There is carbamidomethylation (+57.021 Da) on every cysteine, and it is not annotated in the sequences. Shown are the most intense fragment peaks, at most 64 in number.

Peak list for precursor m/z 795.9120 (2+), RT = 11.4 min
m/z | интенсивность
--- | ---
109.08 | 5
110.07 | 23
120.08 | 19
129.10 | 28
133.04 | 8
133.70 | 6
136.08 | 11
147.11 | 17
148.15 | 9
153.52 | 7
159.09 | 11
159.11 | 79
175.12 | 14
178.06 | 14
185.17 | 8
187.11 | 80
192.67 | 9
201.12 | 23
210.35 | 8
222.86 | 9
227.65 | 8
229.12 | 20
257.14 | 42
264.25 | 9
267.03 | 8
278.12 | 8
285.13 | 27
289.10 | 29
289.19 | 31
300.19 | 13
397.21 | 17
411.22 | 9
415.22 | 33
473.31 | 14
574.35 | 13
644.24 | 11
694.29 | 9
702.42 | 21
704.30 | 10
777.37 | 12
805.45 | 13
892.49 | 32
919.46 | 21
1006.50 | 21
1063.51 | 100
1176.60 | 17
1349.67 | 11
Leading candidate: SVLDLGSGCGATAIAAK (50%) / SVLDIGSGCGATAIAAK (50%)
The sequence fits with Ile and with Leu.
Measured neutral mass: 1589.809 Da
Labelled peaks, taking the likeliest candidate: y1-H2O+ (129.10), imm. C(cam) (133.04), y1+ (147.11), a2+ (159.11), b2+ (187.11), y2-NH3+ (201.12), internal LD (229.12), internal CGA (289.10), y3+ (289.19), b3+ (300.19), b4-H2O+ (397.21), b4+ (415.22), y5+ (473.31), y6+ (574.35), y8+ (702.42), y10+ (919.46), y11+ (1006.50), y12+ (1063.51), y13+ (1176.60)

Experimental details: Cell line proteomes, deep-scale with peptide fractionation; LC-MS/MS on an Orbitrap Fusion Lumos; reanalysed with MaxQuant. Enzyme: trypsin. Instrument = Orbitrap Fusion Lumos.